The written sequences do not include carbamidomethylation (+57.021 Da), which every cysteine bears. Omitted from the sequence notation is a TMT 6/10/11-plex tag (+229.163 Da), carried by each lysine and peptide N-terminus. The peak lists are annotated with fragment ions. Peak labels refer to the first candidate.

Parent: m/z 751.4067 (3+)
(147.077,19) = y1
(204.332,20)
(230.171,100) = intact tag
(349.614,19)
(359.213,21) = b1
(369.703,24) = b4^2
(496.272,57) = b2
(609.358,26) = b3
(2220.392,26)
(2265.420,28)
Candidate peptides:
- EHLELDSPSKPDLSVQ | 90%
PTMs: only the fixed ones; Chemical formula: C93[13C]8H164N22[15N]2O33; Theoretical neutral mass: 2251.2102 Da; Explained intensity: 73%; Bonds covered: 5 of 15; Protein match: Xaa-Pro aminopeptidase 1 (xpnpep1, A0A286Y8E9); Termini: one end was not made by the enzyme

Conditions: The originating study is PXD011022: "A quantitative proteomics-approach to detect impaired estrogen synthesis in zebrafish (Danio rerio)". The sample derives from Danio rerio. Sample details: material: liver; time: 21 days exposure. Proteins were cut into peptides with trypsin. Acquired on Q Exactive.